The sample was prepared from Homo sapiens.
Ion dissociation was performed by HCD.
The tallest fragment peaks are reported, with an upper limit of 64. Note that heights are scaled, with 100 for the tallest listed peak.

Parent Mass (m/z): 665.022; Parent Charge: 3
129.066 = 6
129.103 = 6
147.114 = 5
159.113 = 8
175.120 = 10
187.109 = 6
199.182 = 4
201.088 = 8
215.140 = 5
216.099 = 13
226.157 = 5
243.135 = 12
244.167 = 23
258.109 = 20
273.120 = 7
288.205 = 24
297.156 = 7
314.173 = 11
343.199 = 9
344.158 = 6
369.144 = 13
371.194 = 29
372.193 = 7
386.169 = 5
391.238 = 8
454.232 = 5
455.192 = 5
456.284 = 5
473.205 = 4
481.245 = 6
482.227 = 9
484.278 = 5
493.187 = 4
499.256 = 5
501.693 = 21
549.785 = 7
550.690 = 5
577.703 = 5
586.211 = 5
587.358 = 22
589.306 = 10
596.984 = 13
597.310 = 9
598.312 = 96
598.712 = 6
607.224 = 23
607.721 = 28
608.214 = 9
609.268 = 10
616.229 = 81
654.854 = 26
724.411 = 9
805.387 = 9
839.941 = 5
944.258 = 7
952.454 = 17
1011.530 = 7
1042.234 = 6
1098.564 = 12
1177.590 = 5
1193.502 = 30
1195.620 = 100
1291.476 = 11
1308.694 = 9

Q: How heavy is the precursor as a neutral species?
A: 1992.044 Da, obtained as 3 × (m/z − 1.00728).

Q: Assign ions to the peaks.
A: 129.07: GA internal, 129.10: y1-H2O, 147.11: y1, 159.11: a2, 187.11: b2, 201.09: AE internal, 215.14: EI-CO internal, 216.10: SQ internal, 226.16: y2-H2O, 243.14: EI internal, 244.17: y2, 258.11: GAE internal, 273.12: SQG internal, 297.16: b3-H2O, 314.17: AEI internal, 344.16: SQGA internal, 371.19: GAEI internal, 372.19: b4, 386.17: QGAE internal, 391.24: y3, 549.79: y10++, 587.36: y5, 589.31: y11-H2O++, 598.31: y11++, 609.27: PSGTEH internal, 654.85: y12++, 724.41: y6, 839.94: y16++, 1011.53: y9, 1098.56: y10, 1195.62: y11, 1308.69: y12

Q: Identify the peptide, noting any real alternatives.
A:
1) VSQGAEIIPSGTEHPVFPK, probability 0.99